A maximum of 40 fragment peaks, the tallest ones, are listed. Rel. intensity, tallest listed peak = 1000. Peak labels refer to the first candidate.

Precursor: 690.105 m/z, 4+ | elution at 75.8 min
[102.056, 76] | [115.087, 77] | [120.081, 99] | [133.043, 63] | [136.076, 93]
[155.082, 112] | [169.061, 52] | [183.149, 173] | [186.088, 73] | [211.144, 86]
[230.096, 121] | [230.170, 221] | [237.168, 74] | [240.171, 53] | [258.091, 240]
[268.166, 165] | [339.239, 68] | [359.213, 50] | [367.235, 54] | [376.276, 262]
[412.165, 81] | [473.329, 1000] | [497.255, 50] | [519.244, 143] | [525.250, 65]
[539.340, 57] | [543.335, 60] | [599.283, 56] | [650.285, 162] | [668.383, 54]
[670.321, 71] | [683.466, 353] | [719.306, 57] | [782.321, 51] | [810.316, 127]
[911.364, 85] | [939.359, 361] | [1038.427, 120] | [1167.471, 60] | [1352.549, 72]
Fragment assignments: 376.276 = y1+, 473.329 = y2+, 237.168 = y2++, 683.466 = y4+, 359.213 = b1+, 519.244 = b2+, 650.285 = b3+, 810.316 = b4+, 939.359 = b5+, 1038.427 = b6+, 1167.471 = b7+, 1352.549 = b9+, 782.321 = a4+, 911.364 = a5+, 155.082 = internal PG, 183.149 = internal PL-CO, 186.088 = internal GQ, 211.144 = internal PL, 230.096 = internal PC(cam)-CO, 258.091 = internal PC(cam), 268.166 = internal PGL, 367.235 = internal PGLV, 412.165 = internal PC(cam)PG, 525.250 = internal PC(cam)PGL, 102.056 = imm(E), 133.043 = imm(C(cam)), 230.170 = whole tag
Sequences that fit: {"(tmt)-EC(cam)MC(cam)EVEGQVPC(cam)PGLVPLPK(tmt)": 0.99}
Molecular formula: C113[13C]8H199N27[15N]2O35S4
Calculated monoisotopic mass: 2756.3775 Da
Share of listed intensity explained: 84%
Organism: Mus musculus
Observed mass: 2756.391 Da
Order taken from the database: G8-Q9, V10-V16, P17-L18

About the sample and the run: Biological source: Mus musculus. Recorded for this sample: material: skeletal muscle. The proteins were cleaved with trypsin. Instrument | Q Exactive HF.